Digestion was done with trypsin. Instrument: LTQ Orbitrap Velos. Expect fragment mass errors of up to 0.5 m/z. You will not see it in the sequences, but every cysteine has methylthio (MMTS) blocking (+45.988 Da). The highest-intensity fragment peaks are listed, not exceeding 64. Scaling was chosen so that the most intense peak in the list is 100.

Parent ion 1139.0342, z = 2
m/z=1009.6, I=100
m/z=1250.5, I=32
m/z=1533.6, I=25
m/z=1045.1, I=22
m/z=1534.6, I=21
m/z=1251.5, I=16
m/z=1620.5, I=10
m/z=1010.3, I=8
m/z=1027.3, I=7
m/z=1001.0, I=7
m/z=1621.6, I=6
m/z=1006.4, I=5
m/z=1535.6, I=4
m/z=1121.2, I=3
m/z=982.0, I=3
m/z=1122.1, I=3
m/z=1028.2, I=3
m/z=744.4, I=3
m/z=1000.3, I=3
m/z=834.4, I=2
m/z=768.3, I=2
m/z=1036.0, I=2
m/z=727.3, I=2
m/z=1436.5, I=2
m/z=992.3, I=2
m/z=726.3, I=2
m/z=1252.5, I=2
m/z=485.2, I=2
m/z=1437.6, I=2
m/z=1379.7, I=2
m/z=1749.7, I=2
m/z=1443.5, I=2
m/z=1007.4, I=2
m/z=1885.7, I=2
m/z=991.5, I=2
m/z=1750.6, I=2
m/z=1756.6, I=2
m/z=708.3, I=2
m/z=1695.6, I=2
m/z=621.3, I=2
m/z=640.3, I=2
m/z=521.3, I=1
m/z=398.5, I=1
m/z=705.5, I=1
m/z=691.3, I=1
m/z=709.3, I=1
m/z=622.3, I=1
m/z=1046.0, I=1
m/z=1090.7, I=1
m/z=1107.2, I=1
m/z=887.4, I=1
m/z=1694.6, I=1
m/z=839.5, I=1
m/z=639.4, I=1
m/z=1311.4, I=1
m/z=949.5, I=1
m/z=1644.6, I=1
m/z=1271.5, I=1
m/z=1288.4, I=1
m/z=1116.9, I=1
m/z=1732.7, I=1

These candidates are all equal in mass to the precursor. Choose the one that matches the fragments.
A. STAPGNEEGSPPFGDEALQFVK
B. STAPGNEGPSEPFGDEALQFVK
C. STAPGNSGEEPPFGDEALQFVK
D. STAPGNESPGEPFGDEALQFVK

The answer is D, STAPGNESPGEPFGDEALQFVK. The b and y ions that match come to 14 for A, 15 for B, 13 for C and 18 for D.

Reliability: almost certain
Fragment matches:
726.3,b8-H2O
727.3,b8-NH3
744.4,b8
834.4,y7
1000.3,y19-H2O++
1006.4,y9
1007.4,y9 13C
1009.6,y19++
1010.3,b11-NH3
1027.3,b11
1028.2,b11 13C
1036.0,y20-H2O++
1045.1,y20++
1250.5,y11
1251.5,y11 13C
1436.5,y13
1437.6,y13 13C
1443.5,b15
1533.6,y14
1534.6,y14 13C
1620.5,y15
1621.6,y15 13C